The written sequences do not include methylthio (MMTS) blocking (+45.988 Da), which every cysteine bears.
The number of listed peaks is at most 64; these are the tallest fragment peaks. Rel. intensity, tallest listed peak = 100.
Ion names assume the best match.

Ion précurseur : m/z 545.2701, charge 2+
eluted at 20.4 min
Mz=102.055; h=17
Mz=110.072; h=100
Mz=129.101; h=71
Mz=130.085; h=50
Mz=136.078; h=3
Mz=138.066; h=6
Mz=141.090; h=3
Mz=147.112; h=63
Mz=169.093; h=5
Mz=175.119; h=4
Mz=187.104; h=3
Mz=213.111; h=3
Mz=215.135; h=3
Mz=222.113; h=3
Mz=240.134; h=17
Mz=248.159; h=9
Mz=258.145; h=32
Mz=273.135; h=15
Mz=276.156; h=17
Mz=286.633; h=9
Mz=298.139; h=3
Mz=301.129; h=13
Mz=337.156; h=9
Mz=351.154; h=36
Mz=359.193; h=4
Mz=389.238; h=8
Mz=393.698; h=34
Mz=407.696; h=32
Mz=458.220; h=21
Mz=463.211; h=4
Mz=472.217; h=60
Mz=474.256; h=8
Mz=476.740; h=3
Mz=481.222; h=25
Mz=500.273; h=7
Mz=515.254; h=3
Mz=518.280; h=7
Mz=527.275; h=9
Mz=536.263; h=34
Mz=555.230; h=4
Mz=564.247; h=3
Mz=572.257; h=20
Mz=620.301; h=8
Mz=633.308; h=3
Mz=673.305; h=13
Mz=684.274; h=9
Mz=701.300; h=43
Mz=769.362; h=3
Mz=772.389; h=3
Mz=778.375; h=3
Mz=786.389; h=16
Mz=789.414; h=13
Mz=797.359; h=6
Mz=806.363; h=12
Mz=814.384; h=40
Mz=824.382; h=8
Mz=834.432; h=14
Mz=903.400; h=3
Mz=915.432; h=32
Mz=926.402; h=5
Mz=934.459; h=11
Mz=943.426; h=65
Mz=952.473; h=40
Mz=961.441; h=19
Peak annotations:
147.112: y_1
276.156: y_2
389.238: y_3
518.280: y_4
633.308: y_5
789.414: y_6
952.473: y_7
476.740: y_7(2+)
301.129: b_2
572.257: b_4
286.633: b_4(2+)
701.300: b_5
351.154: b_5(2+)
814.384: b_6
407.696: b_6(2+)
943.426: b_7
472.217: b_7(2+)
129.101: y_1-H2O
130.085: y_1-NH3
258.145: y_2-H2O
500.273: y_4-H2O
772.389: y_6-NH3
934.459: y_7-H2O
555.230: b_4-NH3
684.274: b_5-NH3
797.359: b_6-NH3
926.402: b_7-NH3
463.211: b_7-H2O(2+)
273.135: a_2
673.305: a_5
786.389: a_6
915.432: a_7
536.263: precursor-H2O(2+)
102.055: imm E
110.072: imm H
136.078: imm Y
Sequence: HYRDELEK
Match confidence: 0.99
Precursor error: +0.5 ppm
Explained intensity: 79%
Cleavages seen: 7 of 7
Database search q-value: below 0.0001
Measured neutral mass: 1088.526 Da

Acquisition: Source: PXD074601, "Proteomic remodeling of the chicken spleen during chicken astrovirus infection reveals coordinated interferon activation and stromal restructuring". The biological material was derived from Gallus gallus. Experimental condition: strain: specific-pathogen-free White Leghorn; material: spleen; time: 4 days post-infection. The digesting enzyme was trypsin. Data were collected on Q Exactive.